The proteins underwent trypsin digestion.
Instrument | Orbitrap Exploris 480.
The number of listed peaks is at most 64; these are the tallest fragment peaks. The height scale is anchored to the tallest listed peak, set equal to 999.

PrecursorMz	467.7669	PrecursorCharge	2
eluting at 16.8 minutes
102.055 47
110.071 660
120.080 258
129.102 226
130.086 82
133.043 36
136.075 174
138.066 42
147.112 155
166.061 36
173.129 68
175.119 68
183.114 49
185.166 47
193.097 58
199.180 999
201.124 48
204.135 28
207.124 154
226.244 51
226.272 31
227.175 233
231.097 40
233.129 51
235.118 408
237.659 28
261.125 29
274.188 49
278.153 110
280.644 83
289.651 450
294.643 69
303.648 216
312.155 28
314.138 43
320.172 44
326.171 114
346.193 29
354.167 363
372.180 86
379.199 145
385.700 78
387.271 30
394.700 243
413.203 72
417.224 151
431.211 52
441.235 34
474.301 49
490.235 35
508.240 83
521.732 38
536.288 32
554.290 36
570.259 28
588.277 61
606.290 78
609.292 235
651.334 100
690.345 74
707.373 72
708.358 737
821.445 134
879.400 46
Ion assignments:
| m/z | ion |
|---|---|
| 147.112 | y(1) +K |
| 278.153 | y(2) +M |
| 379.199 | y(3) +T |
| 508.240 | y(4) +Q[+0.9840] |
| 609.292 | y(5) +T |
| 708.358 | y(6) +V |
| 821.445 | y(7) +I |
| 227.175 | b(2) +LI |
| 129.102 | y(1)-H2O |
| 130.086 | y(1)-NH3 |
| 261.125 | y(2)-NH3 |
| 490.235 | y(4)-H2O |
| 690.345 | y(6)-H2O |
| 199.180 | a(2) |
| 431.211 | int(VTQ[+0.9840]T) |
Top candidate: LIVTQ[+0.9840]TMK (confidence 99%)
Mods: deamidation on Q5
Monoisotopic mass: 933.5205 Da
Precursor mass error: -1.3 ppm
Matched intensity: 39%
Cleavages seen: 7 of 7
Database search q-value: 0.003
Neutral mass: 933.519 Da
Order taken from the database: none